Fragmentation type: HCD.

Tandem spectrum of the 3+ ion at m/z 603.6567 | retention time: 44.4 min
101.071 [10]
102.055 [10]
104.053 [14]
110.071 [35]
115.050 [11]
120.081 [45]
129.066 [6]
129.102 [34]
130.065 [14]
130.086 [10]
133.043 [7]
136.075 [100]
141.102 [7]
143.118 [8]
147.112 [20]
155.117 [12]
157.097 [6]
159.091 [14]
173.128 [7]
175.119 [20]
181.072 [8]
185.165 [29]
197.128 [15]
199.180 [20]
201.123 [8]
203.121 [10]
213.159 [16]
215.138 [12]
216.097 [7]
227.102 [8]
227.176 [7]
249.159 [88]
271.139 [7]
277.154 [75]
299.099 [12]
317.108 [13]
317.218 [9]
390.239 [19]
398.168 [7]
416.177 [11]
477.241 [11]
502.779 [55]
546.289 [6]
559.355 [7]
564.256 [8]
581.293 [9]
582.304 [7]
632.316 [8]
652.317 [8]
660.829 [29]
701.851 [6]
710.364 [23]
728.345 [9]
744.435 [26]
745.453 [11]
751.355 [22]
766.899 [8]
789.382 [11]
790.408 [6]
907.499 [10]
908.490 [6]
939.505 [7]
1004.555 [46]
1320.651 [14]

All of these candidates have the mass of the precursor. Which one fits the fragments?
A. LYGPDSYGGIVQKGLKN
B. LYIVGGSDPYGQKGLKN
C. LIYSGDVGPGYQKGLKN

Candidate B.

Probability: 0.99
Peaks accounted for:
559.355 y5+
744.435 y7+
907.499 y8+
1004.555 y9+
502.779 y9++
632.316 y12++
1320.651 y13+
660.829 y13++
710.364 y14++
766.899 y15++
277.154 b2+
390.239 b3+
115.050 y1-H2O+
652.317 y13-NH3++
701.851 y14-NH3++
249.159 a2+
129.102 VG-CO internal
157.097 VG internal
185.165 IV-CO internal
213.159 IV internal
317.108 GGSD internal
101.071 imm Q
136.075 imm Y